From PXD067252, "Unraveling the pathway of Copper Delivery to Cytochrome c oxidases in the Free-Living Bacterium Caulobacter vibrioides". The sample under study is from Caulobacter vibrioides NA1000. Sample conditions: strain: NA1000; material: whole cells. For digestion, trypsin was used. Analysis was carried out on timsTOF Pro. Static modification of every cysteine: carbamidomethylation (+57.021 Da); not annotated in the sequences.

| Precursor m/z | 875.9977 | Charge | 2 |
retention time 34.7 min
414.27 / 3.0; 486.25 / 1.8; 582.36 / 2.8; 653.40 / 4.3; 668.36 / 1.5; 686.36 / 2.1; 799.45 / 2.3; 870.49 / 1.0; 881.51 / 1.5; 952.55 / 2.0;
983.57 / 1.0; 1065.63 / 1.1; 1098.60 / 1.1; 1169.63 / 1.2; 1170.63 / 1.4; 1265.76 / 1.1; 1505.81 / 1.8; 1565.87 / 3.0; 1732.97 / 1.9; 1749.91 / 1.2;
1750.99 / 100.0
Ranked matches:
1. KGHYSLLAIDAPAPAVK (confidence 99%)
Modified residues: none | Formula: C81H131N21O22 | Matched intensity: 98% | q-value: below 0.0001 | From protein: Small ribosomal subunit protein bS6 (rpsF, B8GVN6) | Location: 57-73 | Precursor neutral mass: 1749.981 Da
Assigned peaks: 414.27: y_4, 486.25: b_4, 582.36: y_6, 653.40: y_7, 668.36: b_6-H2O, 686.36: b_6, 799.45: b_7, 870.49: b_8, 881.51: y_9, 952.55: y_10, 983.57: b_9, 1065.63: y_11, 1098.60: b_10, 1169.63: b_11, 1170.63: b_11 M+1, 1265.76: y_13, 1505.81: b_15, 1565.87: y_15, 1750.99: precursor